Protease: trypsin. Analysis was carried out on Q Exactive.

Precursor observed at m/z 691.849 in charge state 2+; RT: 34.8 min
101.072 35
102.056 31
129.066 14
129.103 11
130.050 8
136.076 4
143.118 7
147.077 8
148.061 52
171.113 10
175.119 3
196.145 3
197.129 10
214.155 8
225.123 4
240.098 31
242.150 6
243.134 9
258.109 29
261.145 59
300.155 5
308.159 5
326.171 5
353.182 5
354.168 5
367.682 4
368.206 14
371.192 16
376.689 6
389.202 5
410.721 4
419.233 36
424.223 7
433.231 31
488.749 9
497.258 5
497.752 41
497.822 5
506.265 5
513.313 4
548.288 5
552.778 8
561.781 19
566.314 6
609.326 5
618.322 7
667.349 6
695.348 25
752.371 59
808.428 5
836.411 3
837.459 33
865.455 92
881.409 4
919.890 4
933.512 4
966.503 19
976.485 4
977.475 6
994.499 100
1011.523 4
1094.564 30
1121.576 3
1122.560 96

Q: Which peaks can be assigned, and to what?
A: Q immonium = 101.072 | E immonium = 102.056 | y1-H2O = 130.050 | GL-CO internal = 143.118 | y1 = 148.061 | GL internal = 171.113 | QL-CO internal = 214.155 | EQ-H2O internal = 240.098 | QL internal = 242.150 | y2-H2O = 243.134 | EQ internal = 258.109 | y2 = 261.145 | EGL internal = 300.155 | b8-H2O++ = 367.682 | b4 = 368.206 | y3-H2O = 371.192 | b8++ = 376.689 | y3 = 389.202 | b9-H2O++ = 424.223 | b9++ = 433.231 | b10-H2O++ = 488.749 | b10++ = 497.752 | b11-H2O++ = 552.778 | b11++ = 561.781 | b12++ = 618.322 | a7 = 667.349 | b7 = 695.348 | b8 = 752.371 | a9 = 837.459 | b9 = 865.455 | a10 = 966.503 | b10-H2O = 976.485 | b10-NH3 = 977.475 | b10 = 994.499 | a11 = 1094.564 | b11 = 1122.560

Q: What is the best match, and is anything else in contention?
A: GGPRPTEGLEQLE (prob. 0.99)

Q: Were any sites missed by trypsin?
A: No missed cleavages.